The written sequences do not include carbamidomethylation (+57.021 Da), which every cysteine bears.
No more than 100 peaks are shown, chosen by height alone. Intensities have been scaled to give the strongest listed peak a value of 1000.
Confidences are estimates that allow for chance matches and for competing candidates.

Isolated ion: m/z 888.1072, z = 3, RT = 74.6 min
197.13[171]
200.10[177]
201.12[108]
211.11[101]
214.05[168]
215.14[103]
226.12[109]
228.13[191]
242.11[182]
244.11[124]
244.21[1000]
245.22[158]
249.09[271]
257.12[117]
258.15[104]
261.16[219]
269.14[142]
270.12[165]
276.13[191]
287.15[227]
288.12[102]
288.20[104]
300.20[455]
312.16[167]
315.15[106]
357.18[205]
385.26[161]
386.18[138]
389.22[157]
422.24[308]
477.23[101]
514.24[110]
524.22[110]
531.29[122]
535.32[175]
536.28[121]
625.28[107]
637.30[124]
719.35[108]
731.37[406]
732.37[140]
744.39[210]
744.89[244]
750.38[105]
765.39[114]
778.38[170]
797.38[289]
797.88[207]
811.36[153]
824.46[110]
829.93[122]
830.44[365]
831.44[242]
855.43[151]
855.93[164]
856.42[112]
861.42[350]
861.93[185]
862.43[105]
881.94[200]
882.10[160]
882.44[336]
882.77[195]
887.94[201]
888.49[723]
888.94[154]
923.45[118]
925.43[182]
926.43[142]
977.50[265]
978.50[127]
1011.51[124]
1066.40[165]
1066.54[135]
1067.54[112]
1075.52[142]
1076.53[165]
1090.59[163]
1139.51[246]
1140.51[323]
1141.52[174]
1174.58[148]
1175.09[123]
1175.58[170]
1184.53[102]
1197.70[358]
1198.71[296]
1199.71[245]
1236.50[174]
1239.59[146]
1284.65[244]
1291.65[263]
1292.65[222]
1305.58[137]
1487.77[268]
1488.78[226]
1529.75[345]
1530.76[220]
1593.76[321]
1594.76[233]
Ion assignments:
287.15  a2
315.15  b2
357.18  internal ENI
386.18  b3
514.24  b4
531.29  y4
625.28  b5-NH3
731.37  y6
732.37  y6 isotope
765.39  y14-CH4SO²⁺
797.38  y14²⁺
797.88  y14²⁺ isotope
811.36  b6-NH3
830.44  y7
831.44  y7 isotope
861.42  y15²⁺
861.93  y15²⁺ isotope
862.43  y15²⁺ 2nd isotope
882.10  prec-H2O³⁺
882.44  prec-H2O³⁺ isotope
882.77  prec-H2O³⁺ 2nd isotope
923.45  b7-H2O
977.50  y8
978.50  y8 isotope
1090.59  y9
1174.58  y20²⁺
1529.75  y14-CH4SO
1530.76  y14-CH4SO isotope
1593.76  y14
1594.76  y14 isotope
Ranking:
- QWAQQWIKPGM(+15.99)SDLFVAENIER - secure
Molecular formula: C120H180N32O35S
Theoretical neutral mass: 2661.3010 Da
Intensity explained: 31%
Cleavages seen: 10 of 21
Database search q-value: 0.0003
Organism: Entamoeba histolytica
Precursor neutral mass: 2661.300 Da

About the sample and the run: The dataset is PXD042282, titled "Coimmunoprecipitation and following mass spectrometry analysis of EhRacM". Biological source: Entamoeba histolytica HM-1:IMSS. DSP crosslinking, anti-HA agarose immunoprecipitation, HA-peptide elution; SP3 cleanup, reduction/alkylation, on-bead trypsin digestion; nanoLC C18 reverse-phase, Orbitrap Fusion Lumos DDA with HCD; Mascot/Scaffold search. Experimental condition: strain: HM-1:IMSS; material: trophozoites; genotype: HA-EhRacM overexpression; treatment: DSP crosslinking; medium: BIS medium; extract: anti-HA co-immunoprecipitation eluate. The digesting enzyme was trypsin. Acquisition instrument: Orbitrap Fusion Lumos.